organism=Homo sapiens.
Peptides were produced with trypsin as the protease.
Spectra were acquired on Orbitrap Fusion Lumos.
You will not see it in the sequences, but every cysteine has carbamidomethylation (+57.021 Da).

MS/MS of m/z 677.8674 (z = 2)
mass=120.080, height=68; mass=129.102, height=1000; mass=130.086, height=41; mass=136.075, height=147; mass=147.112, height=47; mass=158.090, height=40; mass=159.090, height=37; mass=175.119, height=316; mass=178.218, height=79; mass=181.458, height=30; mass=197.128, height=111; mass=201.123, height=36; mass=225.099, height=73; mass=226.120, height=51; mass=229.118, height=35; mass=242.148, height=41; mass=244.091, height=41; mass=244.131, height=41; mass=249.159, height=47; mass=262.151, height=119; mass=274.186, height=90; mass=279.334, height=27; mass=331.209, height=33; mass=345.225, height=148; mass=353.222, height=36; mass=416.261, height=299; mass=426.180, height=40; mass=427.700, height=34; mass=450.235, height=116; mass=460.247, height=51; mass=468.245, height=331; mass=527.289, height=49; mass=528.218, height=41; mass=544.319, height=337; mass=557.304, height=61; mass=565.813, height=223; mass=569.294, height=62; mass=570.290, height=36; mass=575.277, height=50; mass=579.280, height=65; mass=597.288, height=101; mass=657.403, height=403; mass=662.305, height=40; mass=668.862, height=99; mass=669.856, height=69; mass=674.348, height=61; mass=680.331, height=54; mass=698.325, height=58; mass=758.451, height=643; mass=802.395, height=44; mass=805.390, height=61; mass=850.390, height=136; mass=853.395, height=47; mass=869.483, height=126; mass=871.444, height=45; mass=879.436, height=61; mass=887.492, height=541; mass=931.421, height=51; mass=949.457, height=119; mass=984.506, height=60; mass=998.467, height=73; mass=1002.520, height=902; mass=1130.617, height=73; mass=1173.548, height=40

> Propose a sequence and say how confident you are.
* [Gln->pyro-Glu]-QIKDETLQAAVR | high, 99%

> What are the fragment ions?
175.12 is y1, 274.19 is y2, 345.23 is y3, 416.26 is y4, 544.32 is y5, 657.40 is y6, 758.45 is y7, 887.49 is y8, 1002.52 is y9, 1130.62 is y10, 565.81 is y10 2+, 353.22 is b3, 468.25 is b4, 597.29 is b5, 158.09 is y1-NH3, 527.29 is y5-NH3, 869.48 is y8-H2O, 984.51 is y9-H2O, 450.24 is b4-H2O, 579.28 is b5-H2O, 197.13 is a2, 569.29 is a5, 668.86 is p-H2O 2+, 242.15 is int LQ, 244.13 is int KD